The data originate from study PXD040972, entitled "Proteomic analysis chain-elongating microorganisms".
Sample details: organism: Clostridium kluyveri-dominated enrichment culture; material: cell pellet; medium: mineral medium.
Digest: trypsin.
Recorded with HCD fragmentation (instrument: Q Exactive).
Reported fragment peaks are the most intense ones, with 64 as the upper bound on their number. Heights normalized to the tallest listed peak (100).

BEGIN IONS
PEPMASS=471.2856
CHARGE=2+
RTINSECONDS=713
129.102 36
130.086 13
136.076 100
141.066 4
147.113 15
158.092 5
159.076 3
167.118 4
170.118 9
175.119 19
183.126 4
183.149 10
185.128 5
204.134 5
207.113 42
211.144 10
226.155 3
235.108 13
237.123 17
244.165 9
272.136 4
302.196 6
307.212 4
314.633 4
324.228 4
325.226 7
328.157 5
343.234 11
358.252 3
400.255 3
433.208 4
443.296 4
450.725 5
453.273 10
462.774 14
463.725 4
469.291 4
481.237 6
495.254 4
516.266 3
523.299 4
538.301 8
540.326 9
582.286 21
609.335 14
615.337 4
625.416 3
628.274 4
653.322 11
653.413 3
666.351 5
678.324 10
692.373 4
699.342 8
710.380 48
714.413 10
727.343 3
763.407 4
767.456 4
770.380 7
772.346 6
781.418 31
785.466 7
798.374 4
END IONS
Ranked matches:
#1 RAQLALNR (fairly high)
PTMs: none
Elemental formula: C39H72N16O11
Calculated mass: 940.5566 Da
Error: -0.0 ppm
Matched intensity: 11%
Backbone bonds with an ion: 5 of 7
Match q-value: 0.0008
Measured neutral mass: 940.557 Da
Peak assignments:
mz,ion
175.119,y1+
785.466,y7+
469.291,b4+
540.326,b5+
653.413,b6+
767.456,b7+
158.092,y1-NH3+
272.136,y2-NH3+
523.299,b5-NH3+
625.416,a6+
462.774,precursor-NH3++